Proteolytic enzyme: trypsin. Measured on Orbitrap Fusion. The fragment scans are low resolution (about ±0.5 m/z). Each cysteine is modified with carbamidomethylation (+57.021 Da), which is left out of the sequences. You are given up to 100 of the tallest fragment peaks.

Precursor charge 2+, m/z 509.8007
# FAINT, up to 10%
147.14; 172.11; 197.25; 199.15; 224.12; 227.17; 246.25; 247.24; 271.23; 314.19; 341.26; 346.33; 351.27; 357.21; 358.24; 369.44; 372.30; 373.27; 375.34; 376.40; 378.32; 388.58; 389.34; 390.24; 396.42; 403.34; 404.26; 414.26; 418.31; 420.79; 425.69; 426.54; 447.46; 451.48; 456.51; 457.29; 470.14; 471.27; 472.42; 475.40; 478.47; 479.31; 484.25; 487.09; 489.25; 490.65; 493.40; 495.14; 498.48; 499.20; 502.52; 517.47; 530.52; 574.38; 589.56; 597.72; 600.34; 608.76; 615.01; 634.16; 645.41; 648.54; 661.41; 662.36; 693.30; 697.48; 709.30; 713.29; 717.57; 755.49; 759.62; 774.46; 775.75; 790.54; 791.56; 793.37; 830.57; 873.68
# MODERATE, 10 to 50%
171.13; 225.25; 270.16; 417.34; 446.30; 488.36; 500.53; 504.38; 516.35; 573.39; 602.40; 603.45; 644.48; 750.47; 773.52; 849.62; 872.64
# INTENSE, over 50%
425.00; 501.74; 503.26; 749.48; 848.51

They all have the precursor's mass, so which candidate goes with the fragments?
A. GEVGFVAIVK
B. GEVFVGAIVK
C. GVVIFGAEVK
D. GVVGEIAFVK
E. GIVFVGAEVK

Option E. Number of matched b and y ions: 6 for A, 6 for B, 11 for C, 4 for D and 17 for E.

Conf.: 0.99
Interpreted peaks: 503.26 (y5), 749.48 (y7), 425.00 (y8^2), 848.51 (y8), 602.40 (y6), 750.47 (y7+i), 270.16 (b3), 500.53 (precursor-18^2), 516.35 (b5), 417.34 (b4), 488.36 (a5), 849.62 (y8+i), 872.64 (b9), 446.30 (y4), 504.38 (y5+i), 573.39 (b6), 603.45 (y6+i), 171.13 (b2), 773.52 (b8), 644.48 (b7), 873.68 (b9+i), 375.34 (y3), 246.25 (y2), 418.31 (b4+i), 574.38 (b6+i), 389.34 (a4), 517.47 (b5+i), 774.46 (b8+i), 447.46 (y4+i), 358.24 (y3-17), 645.41 (b7+i), 147.14 (y1), 376.40 (y3+i)